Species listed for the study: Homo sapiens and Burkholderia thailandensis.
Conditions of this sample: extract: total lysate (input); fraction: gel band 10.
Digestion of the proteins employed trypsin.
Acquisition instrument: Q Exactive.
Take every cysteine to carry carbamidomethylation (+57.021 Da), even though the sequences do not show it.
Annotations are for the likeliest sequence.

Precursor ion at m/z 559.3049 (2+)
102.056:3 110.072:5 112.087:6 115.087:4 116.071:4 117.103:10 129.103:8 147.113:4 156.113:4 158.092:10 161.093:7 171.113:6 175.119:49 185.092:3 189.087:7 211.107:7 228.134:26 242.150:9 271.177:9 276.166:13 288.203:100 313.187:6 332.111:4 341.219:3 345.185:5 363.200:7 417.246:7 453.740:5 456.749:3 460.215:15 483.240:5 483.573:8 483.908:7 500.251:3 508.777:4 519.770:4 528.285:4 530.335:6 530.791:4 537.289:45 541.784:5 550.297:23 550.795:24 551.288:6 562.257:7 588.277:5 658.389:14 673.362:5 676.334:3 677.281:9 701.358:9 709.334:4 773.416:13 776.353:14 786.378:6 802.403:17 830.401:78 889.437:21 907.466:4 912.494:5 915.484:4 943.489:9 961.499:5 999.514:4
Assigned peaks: y1+ (175.119) | y2+ (288.203) | y3+ (417.246) | y4+ (530.335) | y5+ (658.389) | y6+ (773.416) | y8++ (508.777) | b2+ (189.087) | b3+ (345.185) | b4+ (460.215) | b5+ (588.277) | b6+ (701.358) | b7+ (830.401) | b8+ (943.489) | y1-NH3+ (158.092) | y2-NH3+ (271.177) | y7-NH3+ (912.494) | y7-NH3++ (456.749) | y8-NH3+ (999.514) | a2+ (161.093) | a6+ (673.362) | a7+ (802.403) | a8+ (915.484) | parent-H2O++ (550.297) | int. QL (242.150) | imm E (102.056) | imm R-NH3 (112.087) | parent-H2O++ isotope (550.795)
Proposed sequence: TSRDQLEIR 99%
Mods: none
Chemical formula: C45H80N16O17
Theoretical neutral mass: 1116.5887 Da
Precursor error: +5.8 ppm
Matched intensity: 61%
Cleavages seen: 8 of 8
From protein: Small ribosomal subunit protein uS10 (rpsJ, Q2SU26)
Position in protein: 60-68
Residues whose order the peaks leave open: none